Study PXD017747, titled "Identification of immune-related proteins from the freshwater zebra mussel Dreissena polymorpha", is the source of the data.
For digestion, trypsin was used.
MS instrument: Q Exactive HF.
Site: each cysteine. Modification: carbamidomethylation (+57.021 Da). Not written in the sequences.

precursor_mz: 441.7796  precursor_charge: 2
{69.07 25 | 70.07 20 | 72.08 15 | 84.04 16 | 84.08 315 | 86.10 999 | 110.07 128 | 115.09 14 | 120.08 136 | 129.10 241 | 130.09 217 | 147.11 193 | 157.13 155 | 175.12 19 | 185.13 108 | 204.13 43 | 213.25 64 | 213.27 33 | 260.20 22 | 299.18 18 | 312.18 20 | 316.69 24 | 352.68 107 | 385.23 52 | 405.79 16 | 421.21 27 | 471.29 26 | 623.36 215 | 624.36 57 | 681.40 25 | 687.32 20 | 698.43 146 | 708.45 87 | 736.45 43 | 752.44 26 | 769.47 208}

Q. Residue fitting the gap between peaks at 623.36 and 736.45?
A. Taking the difference yields 113.09, in agreement with leucine or isoleucine (L/I), residue mass 113.08.

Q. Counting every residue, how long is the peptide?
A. 8 residues in total.

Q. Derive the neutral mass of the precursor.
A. Result 881.545 Da; calc: (m/z − 1.00728) × 2.

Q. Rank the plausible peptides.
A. IAARPNIK
Estimated confidence: 95%

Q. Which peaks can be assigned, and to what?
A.
mz,ion
86.10,L/I immonium
84.08,K-17 immonium
129.10,y1-18
130.09,y1-17
623.36,b6
769.47,y7
147.11,y1
157.13,a2
698.43,y6
185.13,b2
708.45,a7
385.23,y7(2+)
736.45,b7
752.44,y7-17
471.29,y4
681.40,y6-17
260.20,y2
312.18,b6(2+)
70.07,P immonium
299.18,int AAR

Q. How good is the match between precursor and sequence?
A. 0.0 ppm, based on a calculated m/z of 441.7796.

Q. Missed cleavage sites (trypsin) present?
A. No.

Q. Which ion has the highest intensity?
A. Peak at m/z 86.10, assigned L/I immonium: the immonium ion of leucine or isoleucine.